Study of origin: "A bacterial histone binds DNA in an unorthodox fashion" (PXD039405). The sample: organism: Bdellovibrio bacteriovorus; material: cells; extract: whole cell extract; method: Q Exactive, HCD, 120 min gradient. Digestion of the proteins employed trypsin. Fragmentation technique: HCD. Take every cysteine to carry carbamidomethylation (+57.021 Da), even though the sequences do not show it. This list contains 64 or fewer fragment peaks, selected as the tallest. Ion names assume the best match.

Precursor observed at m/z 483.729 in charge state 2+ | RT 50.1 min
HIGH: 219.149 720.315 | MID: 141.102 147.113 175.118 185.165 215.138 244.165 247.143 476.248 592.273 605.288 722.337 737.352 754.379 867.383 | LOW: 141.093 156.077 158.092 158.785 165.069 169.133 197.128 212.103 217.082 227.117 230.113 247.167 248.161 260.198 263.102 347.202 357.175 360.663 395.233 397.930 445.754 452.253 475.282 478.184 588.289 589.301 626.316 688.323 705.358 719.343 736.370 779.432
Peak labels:
* 175.118 = y1
* 347.202 = y3
* 476.248 = y4
* 605.288 = y5
* 720.315 = y6
* 360.663 = y6(2+)
* 867.383 = y7
* 247.143 = b2
* 158.092 = y1-17
* 230.113 = y4-17(2+)
* 219.149 = a2
* 263.102 = internal FD
Peptide: VFDEETAR - 0.99
Modifications: none; Molecular formula: C41H63N11O16; Intensity explained: 48%; Cleavages seen: 6 of 7; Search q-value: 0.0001; Source protein: Uncharacterized protein (Bd3291, Q6MI78); Residues whose order the peaks leave open: T6-A7